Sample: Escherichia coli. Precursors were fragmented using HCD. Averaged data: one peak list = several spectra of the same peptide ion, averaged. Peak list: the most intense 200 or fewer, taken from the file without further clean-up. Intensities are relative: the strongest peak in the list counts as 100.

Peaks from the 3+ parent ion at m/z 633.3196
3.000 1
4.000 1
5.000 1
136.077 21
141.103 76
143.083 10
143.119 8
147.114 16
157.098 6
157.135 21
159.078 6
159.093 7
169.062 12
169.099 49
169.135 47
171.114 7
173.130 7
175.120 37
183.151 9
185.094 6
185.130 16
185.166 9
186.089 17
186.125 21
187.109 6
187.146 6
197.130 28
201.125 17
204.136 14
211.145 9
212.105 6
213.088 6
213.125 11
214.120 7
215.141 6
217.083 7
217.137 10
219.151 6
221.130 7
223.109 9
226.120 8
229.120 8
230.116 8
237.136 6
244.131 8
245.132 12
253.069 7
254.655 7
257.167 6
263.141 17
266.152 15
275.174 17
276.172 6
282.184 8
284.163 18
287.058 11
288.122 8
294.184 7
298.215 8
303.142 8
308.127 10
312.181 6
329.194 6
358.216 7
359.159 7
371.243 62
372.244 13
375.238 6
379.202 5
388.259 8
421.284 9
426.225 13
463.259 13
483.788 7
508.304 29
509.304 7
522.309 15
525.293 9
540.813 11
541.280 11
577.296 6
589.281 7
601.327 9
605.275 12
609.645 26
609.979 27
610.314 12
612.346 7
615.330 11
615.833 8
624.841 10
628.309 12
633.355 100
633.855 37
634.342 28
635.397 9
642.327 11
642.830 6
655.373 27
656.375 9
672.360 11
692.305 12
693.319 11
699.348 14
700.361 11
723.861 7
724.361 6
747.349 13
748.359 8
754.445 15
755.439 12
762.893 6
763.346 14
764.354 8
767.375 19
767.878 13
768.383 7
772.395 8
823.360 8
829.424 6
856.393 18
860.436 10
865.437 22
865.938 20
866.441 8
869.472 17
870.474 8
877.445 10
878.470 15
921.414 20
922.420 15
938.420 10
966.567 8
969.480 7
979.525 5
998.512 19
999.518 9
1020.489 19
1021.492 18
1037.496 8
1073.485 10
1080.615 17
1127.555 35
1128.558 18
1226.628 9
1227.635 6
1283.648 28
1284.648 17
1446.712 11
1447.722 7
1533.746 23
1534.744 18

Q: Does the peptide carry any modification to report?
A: Modifications to report: none.

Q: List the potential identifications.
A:
* APPVSYGVEEDVFHPVR 0.99

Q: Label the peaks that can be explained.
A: imm(Y) = 136.077, a2 = 141.103, int(GV) = 157.098, b2 = 169.099, int(PV-CO) = 169.135, y1 = 175.120, y3^2+ = 186.125, int(VS) = 187.109, int(PV) = 197.130, int(VE-CO) = 201.125, int(VE) = 229.120, y4^2+ = 254.655, y2-NH3 = 257.167, b3 = 266.152, int(PVS) = 284.163, int(PPV) = 294.184, int(SYG) = 308.127, y3 = 371.243, y3 13C = 372.244, y4 = 508.304, y4 13C = 509.304, y15^3+ = 577.296, y16^3+ = 609.645, y16^3+ 13C = 609.979, y16^3+ 13C2 = 610.314, y11^2+ = 642.327, y11^2+ 13C = 642.830, y5 = 655.373, y5 13C = 656.375, y12^2+ = 723.861, y12^2+ 13C = 724.361, y6 = 754.445, y6 13C = 755.439, y13^2+ = 767.375, y13^2+ 13C = 767.878, y13^2+ 13C2 = 768.383, y15^2+ = 865.437, y15^2+ 13C = 865.938, y15^2+ 13C2 = 866.441, y7 = 869.472, y7 13C = 870.474, y8 = 998.512, y8 13C = 999.518, y9 = 1127.555, y9 13C = 1128.558, y10 = 1226.628, y10 13C = 1227.635, y11 = 1283.648, y11 13C = 1284.648, y12 = 1446.712, y12 13C = 1447.722, y13 = 1533.746, y13 13C = 1534.744